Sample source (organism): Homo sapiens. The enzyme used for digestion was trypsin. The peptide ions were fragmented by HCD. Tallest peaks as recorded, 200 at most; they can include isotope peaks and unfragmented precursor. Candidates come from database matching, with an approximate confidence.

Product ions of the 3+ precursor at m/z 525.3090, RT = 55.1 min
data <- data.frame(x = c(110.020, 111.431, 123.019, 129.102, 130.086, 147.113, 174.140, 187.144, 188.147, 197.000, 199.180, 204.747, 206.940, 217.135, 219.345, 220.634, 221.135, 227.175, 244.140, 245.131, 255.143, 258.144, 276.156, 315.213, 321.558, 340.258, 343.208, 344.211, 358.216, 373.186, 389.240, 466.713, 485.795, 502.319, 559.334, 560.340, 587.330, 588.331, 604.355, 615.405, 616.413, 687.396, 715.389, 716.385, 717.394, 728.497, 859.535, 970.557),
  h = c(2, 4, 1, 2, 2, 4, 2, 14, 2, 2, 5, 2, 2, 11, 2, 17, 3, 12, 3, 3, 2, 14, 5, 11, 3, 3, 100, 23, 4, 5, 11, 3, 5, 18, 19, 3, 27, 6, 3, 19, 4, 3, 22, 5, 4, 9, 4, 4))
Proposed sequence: RSVPFQMLLLLEK
Conf.: 99%
Chemical formula: C73H124N18O18S
Share of listed intensity explained: 88%
Bond coverage: 11 of 12
Protein match: Ubl carboxyl-terminal hydrolase 18 (USP18, Q9UMW8)
Order not fixed by the main ion series: R1-S2
Marked peaks: y1-H2O at 129.102, y1-NH3 at 130.086, y1 at 147.113, int. LL-CO at 199.180, int. ML-CO at 217.135, b4^2 at 220.634, b4^2+i at 221.135, int. LL at 227.175, b2 at 244.140, int. ML at 245.131, y2-H2O at 258.144, y2 at 276.156, a3 at 315.213, int. LLL at 340.258, b3 at 343.208, b3+i at 344.211, int. MLL at 358.216, int. PFQ at 373.186, y3 at 389.240, y8-NH3^2 at 485.795, y4 at 502.319, a5 at 559.334, a5+i at 560.340, b5 at 587.330, b5+i at 588.331, y5 at 615.405, y5+i at 616.413, a6 at 687.396, b6 at 715.389, y6 at 728.497, y7 at 859.535, y8-NH3 at 970.557